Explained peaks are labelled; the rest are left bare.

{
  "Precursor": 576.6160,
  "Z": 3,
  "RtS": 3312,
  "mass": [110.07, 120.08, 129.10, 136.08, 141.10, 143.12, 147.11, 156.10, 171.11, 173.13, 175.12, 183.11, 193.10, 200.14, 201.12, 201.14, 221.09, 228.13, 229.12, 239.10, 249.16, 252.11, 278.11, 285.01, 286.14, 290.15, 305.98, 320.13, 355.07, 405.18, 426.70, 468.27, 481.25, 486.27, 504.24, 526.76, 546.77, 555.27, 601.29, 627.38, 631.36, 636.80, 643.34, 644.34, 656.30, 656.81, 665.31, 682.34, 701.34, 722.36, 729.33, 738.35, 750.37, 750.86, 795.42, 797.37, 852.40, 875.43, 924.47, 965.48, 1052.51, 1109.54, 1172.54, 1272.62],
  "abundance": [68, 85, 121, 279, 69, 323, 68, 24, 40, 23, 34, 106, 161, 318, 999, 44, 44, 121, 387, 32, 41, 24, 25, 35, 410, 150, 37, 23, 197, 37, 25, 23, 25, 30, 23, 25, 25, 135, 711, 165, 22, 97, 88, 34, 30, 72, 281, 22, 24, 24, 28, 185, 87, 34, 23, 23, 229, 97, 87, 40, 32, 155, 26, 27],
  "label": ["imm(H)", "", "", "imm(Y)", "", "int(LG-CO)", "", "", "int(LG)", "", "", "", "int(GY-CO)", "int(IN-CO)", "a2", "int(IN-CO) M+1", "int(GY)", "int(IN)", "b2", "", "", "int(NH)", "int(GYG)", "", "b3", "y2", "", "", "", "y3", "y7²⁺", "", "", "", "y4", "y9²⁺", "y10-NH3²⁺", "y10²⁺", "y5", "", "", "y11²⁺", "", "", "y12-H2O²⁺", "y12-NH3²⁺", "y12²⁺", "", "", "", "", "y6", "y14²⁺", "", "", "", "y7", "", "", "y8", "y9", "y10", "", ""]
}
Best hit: DLGIGYGSINHPVDRD
Conf.: 0.99
Mods: none
Calculated monoisotopic mass: 1726.8275 Da
Precursor mass error: -0.7 ppm
Matched intensity: 77%
Backbone bonds with an ion: 13 of 15
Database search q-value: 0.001
Organism: Clostridioides difficile
Observed mass: 1726.826 Da
Specificity: one end was not made by the enzyme
Stretches of unproven order: D1-L2, R15-D16

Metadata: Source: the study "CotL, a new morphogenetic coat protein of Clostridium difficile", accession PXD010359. Organism(s): Clostridioides difficile 630. Spore protein pellets in 8 M urea/100 mM NH4HCO3, sonicated, reduced (TCEP), alkylated (iodoacetamide), digested with Lys-C then trypsin, C18 desalted; nLC-1000 coupled to Q Exactive HF, DDA. The sample: strain: 630; material: spores; extract: total spore proteins, urea 8 M. The digestion used trypsin. MS2 spectra: HCD, acquired on Q Exactive HF.